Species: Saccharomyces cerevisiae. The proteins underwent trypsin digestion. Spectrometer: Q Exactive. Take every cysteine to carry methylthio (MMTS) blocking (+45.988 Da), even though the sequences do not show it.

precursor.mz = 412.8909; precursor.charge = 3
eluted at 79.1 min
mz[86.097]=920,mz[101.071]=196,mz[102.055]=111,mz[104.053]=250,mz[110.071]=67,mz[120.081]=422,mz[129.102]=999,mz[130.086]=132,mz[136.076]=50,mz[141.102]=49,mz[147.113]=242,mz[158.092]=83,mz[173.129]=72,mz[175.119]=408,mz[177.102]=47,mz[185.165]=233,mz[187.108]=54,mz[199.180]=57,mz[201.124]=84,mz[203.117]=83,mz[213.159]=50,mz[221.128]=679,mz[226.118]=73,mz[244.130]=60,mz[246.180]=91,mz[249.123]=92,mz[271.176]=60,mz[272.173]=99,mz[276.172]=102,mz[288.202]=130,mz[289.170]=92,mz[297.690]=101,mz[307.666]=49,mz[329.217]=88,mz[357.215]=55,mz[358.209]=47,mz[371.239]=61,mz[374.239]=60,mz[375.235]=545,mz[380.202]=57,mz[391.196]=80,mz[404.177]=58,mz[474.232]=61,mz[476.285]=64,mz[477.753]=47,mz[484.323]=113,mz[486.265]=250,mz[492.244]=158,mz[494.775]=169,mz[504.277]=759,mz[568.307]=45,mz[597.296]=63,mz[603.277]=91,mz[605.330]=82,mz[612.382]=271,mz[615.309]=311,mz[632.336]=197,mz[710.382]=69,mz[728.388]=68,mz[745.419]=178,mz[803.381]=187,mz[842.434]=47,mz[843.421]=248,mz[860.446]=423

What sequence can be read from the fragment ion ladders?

For precursor m/z 412.8909 and charge 3+: neutral mass 1235.651 Da.

y ions: C-terminus first, starting mass water plus a proton (19.018):
y1 175.119: +156.101 = R
y2 288.202: +113.083 = L/I
y3 375.235: +87.033 = S
y4 504.277: +129.042 = E
y5 632.336: +128.059 = Q
y6 745.419: +113.083 = L/I
y7 860.446: +115.027 = D
Last y ion to whole peptide (MH+): 376.21 = residues left unassigned

Series: b; read from: N-terminus; start: a proton (1.007):
b2 249.123: +248.116 = a gap consistent with F + T
b4 492.244: +243.121 = a gap consistent with D + K, or R + S
b5 605.330: +113.086 = L/I

The complement of y 860.446 lies 128.10 from b 249.123: K

Putting the steps together: <248.116>KDLQESLR. This is not a full sequence. I and L are not distinguished.

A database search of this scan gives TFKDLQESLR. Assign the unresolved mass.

248.116 = TF (calculated 248.116)
Its calculated mass is 1235.651 Da, and the precursor gives 1235.651.

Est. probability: 99%
Fragment matches:
L/I immonium 86.10
y4 504.28
a2 221.13
y3 375.24
y7 860.45
F immonium 120.08
y1 175.12
y5-NH3 615.31
y4-H2O 486.27
y7-NH3 843.42
y5 632.34
Q immonium 101.07
y6 745.42
y8++ 494.78
b4 492.24
y2 288.20
E immonium 102.06
internal FK 276.17
b2 249.12
internal SL 201.12
y1-NH3 158.09
b5 605.33
internal FKD 391.20
internal SL-CO 173.13
y6-NH3 728.39
b4-H2O 474.23
y4-NH3++ 244.13
y2-NH3 271.18
internal KDL 357.22
y5-H2O++ 307.67
y7-H2O 842.43
y3-NH3 358.21
y9++ 568.31